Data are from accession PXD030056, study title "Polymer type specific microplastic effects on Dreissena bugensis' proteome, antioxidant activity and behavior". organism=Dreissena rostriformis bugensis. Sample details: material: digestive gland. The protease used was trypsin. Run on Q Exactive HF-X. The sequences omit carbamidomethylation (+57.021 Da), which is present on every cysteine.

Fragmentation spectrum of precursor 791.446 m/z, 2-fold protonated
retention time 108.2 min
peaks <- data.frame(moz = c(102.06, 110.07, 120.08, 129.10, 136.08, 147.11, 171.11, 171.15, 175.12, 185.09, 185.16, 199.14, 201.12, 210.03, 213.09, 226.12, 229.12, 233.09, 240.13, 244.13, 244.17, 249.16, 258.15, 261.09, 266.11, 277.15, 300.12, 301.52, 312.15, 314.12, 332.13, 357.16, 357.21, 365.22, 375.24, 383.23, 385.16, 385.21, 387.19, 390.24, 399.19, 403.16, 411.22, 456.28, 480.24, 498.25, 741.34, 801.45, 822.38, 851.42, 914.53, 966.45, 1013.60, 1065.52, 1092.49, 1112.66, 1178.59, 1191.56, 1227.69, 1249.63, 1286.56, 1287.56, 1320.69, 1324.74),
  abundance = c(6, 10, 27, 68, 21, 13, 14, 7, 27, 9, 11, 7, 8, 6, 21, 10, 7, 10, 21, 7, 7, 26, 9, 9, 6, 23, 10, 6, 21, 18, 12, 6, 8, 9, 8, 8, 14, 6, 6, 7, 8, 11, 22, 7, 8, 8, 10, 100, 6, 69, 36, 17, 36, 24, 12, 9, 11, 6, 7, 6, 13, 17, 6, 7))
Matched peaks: y1 +R 175.12, y3 +TV 375.24, y7 801.45, y8 +I 914.53, y9 +V 1013.60, y10 +V 1112.66, y11 +D 1227.69, y12 +P 1324.74, b2 +VA 171.11, b3 +S 258.15, b3-H2O 240.13, int(SPD) 300.12, int(PDV) 312.15, int(SPDV) 399.19, int(PDVV) 411.22
Best hit: VASPDVVIPTIDTVR
Confidence: near certain, 99%
PTMs: none
Theoretical neutral mass: 1580.8774 Da
Share of listed intensity explained: 34%
Cleavages seen: 9 of 14
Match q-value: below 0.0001
Source protein: Dynein heavy chain, cytoplasmic (DPMN_093307, A0A9D4R1R3)
Order not shown by the fragments: V1-A2, P9-D12, T13-V14